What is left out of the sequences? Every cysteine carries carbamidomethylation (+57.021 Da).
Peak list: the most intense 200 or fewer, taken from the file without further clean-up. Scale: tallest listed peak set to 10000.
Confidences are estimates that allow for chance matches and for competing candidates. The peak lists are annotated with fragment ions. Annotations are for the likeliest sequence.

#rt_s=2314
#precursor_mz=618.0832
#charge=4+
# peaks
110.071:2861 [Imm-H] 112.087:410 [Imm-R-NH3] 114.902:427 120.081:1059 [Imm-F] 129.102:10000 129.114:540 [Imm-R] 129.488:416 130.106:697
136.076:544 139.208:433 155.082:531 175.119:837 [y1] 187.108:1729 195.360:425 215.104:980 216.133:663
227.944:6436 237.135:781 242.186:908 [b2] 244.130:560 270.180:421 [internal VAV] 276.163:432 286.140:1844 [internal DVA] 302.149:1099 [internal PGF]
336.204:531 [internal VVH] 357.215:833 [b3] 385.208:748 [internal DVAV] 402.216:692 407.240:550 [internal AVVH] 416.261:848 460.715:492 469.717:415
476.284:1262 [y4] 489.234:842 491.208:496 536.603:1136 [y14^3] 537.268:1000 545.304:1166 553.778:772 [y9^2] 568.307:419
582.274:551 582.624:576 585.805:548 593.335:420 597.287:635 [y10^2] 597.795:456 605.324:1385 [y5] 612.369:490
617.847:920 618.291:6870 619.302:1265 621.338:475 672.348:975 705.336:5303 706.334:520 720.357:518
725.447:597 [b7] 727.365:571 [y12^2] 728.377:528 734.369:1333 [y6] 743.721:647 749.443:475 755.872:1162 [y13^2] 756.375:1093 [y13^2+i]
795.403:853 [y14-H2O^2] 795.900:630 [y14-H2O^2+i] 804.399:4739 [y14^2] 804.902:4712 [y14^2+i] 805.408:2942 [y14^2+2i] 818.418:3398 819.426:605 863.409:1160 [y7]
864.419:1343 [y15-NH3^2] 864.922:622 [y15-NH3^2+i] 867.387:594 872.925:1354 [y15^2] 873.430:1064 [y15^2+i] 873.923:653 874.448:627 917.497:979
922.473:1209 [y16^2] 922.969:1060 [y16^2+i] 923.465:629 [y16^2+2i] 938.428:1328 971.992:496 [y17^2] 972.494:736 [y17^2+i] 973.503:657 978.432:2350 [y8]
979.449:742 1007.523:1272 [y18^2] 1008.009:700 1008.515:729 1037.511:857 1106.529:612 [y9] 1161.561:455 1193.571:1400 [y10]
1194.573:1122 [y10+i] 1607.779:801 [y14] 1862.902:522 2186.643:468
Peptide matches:
1. LKDVAVVHPGFLSKDEEETLSR, 99%
Modifications: none; Formula: C109H177N29O36; Theoretical neutral mass: 2468.2911 Da; Mass error: +5.1 ppm; Intensity explained: 45%; Bond coverage: 17 of 21; From protein: Alpha-ketoglutarate-dependent dioxygenase alkB homolog 7, mitochondrial (Alkbh7, A0AAX6Q2P7); Protein's organism: Heterocephalus glaber; Residues whose order the peaks leave open: L1-K2, F11-L12, T19-S21

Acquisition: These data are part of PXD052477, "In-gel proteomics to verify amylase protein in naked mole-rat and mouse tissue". The study covers Mus musculus and Heterocephalus glaber. The sample: extract: in-gel tryptic digest. The peptides come from proteins digested with trypsin. These are HCD spectra acquired on Orbitrap Exploris 480.